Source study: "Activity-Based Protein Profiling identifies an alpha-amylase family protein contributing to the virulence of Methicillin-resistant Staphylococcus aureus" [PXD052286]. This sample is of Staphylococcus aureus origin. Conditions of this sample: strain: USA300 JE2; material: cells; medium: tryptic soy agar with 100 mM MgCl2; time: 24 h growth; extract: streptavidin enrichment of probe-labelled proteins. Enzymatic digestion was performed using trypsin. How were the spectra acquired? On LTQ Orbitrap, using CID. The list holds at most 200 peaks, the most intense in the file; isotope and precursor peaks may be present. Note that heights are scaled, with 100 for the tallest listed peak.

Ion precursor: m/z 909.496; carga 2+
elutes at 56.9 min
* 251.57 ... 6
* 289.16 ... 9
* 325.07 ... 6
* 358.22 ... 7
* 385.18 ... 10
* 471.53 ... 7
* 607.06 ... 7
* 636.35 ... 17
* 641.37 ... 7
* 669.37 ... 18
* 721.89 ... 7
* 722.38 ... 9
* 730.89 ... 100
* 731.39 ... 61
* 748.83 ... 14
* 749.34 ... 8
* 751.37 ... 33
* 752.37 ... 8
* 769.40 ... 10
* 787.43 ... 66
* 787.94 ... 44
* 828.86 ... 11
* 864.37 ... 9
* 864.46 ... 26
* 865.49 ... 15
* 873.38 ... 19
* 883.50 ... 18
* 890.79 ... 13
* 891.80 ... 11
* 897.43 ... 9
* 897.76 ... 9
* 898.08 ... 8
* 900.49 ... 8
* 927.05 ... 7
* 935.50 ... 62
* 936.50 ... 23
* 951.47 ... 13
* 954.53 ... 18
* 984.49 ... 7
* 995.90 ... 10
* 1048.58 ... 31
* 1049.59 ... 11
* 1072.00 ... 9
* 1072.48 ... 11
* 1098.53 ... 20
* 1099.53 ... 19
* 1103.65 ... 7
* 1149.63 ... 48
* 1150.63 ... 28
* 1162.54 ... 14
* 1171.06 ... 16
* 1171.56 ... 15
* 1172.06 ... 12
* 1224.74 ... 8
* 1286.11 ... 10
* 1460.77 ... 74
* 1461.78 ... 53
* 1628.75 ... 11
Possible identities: {"IMLPDVTIALDYALNR": "firm, 99%"}
PTMs: none; Formula: C82H136N20O24S; Explained intensity: 69%; Bond coverage: 9 of 15; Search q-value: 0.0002; Organism: Staphylococcus aureus; Residues whose order the peaks leave open: I1-M2, P4-V6, Y12-L14, N15-R16
Peak assignments: [(289.16, "y2"), (636.35, "y5"), (751.37, "y6"), (864.46, "y7"), (935.50, "y8"), (1048.58, "y9"), (1149.63, "y10"), (1460.77, "y13"), (730.89, "y13^2"), (787.43, "y14^2"), (358.22, "b3"), (669.37, "b6"), (883.50, "b8"), (954.53, "b9"), (721.89, "y13-H2O^2"), (722.38, "y13-NH3^2"), (865.49, "b8-H2O"), (641.37, "a6"), (900.49, "precursor-H2O^2"), (731.39, "y13^2 13C"), (752.37, "y6 13C"), (787.94, "y14^2 13C"), (936.50, "y8 13C"), (1150.63, "y10 13C"), (1461.78, "y13 13C")]